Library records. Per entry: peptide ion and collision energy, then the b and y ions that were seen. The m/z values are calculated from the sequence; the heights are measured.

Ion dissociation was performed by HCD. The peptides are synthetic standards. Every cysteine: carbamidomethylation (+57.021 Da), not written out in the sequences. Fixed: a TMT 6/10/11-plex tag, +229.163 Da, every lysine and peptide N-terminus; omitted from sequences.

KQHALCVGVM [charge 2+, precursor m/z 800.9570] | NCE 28
(150.058,1) y1
(249.127,2) y2
(405.217,1) y4
(518.837,32) b5 2+
(565.247,3) y5
(587.428,5) b1
(598.852,66) b6 2+
(648.387,61) b7 2+
(676.897,100) b8 2+
(678.331,1) y6
(715.487,4) b2
(726.432,90) b9 2+
(852.546,5) b3
(886.427,2) y8
(923.583,6) b4
(1036.667,5) b5

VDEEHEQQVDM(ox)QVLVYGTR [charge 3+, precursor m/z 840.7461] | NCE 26
(175.119,13) y1
(276.167,2) y2
(329.239,5) b1
(333.188,18) y3
(420.208,58) b5 2+
(444.266,18) b2
(484.730,70) b6 2+
(496.251,39) y4
(548.759,84) b7 2+
(573.308,19) b3
(595.320,29) y5
(599.300,11) y10 2+
(612.788,100) b8 2+
(648.834,6) y11 2+
(662.323,32) b9 2+
(702.351,62) b4
(708.404,52) y6
(719.836,41) b10 2+
(793.354,17) b11 2+
(807.472,29) y7
(839.410,35) b5
(857.383,24) b12 2+
(906.917,17) b13 2+
(935.531,20) y8
(963.459,10) b14 2+
(968.452,31) b6
(974.465,2) y16 2+
(1012.993,4) b15 2+
(1082.566,13) y9
(1094.525,1) b16 2+
(1096.511,13) b7
(1197.593,30) y10
(1224.569,7) b8
(1296.662,17) y11
(1323.638,4) b9
(1424.720,7) y12
(1552.779,4) y13

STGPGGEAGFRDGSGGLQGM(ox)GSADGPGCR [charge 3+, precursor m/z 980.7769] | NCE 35
(175.119,7) y1
(317.202,8) b1
(418.250,7) b2
(475.271,8) b3
(489.224,3) y4
(546.245,100) y5
(623.823,3) b11 2+
(629.346,2) b5
(661.272,3) y6
(681.336,17) b12 2+
(686.367,2) b6
(732.309,3) y7
(810.384,3) b16 2+
(815.410,10) b7
(819.341,2) y8
(866.926,5) b17 2+
(876.363,7) y9
(886.447,5) b8
(943.468,5) b9
(1063.461,2) y22 2+
(1090.537,3) b10
(1198.043,13) b24 2+

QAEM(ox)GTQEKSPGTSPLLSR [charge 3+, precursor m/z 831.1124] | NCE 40
(175.119,63) y1
(262.151,16) y2
(358.229,88) b1
(375.235,8) y3
(429.266,51) b2
(488.319,3) y4
(558.308,62) b3
(585.372,33) y5
(672.404,23) y6
(686.411,23) y11 2+
(739.390,5) b9 2+
(773.452,8) y7
(782.906,4) b10 2+
(814.962,17) y13 2+
(830.473,13) y8
(865.486,6) y14 2+
(893.997,15) y15 2+
(927.526,100) y9
(1014.558,48) y10
(1059.051,3) b16 2+
(1115.593,4) b17 2+
(1371.816,10) y11
(1500.858,7) y12
(1786.986,3) y15